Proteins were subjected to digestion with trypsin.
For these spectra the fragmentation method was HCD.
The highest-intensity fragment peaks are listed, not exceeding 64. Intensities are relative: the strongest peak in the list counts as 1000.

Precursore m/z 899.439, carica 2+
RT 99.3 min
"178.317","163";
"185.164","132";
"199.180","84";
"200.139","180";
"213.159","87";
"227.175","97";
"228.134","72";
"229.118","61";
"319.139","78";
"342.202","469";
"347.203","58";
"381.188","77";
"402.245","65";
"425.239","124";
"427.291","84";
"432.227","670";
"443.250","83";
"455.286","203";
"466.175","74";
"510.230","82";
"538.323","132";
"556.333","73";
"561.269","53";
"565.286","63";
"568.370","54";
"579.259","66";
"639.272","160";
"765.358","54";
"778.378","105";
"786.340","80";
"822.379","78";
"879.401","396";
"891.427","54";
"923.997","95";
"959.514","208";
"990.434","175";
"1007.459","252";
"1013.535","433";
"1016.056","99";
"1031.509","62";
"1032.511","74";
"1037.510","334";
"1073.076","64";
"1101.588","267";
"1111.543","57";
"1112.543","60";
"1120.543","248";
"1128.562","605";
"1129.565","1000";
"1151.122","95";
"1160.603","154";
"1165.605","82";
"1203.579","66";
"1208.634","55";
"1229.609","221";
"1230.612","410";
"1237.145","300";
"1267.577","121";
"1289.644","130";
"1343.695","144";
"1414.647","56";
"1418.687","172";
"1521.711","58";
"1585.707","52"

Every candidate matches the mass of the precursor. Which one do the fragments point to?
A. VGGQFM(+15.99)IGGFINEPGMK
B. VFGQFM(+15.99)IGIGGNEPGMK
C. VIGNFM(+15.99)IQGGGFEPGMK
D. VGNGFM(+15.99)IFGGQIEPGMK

(C)
Matching b and y ions: 2 for A, 2 for B, 11 for C and 2 for D.

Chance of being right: 0.99
Annotation:
185.16 → a2
213.16 → b2
319.14 → internal GNF
432.23 → y4
466.18 → internal GNFM(+15.99)
561.27 → y5
765.36 → y7
822.38 → y8
879.40 → y9
990.43 → y10-NH3
1007.46 → y10
1120.54 → y11
1203.58 → y12-CH4SO
1267.58 → y12
1414.65 → y13
1521.71 → y15-CH4SO
1585.71 → y15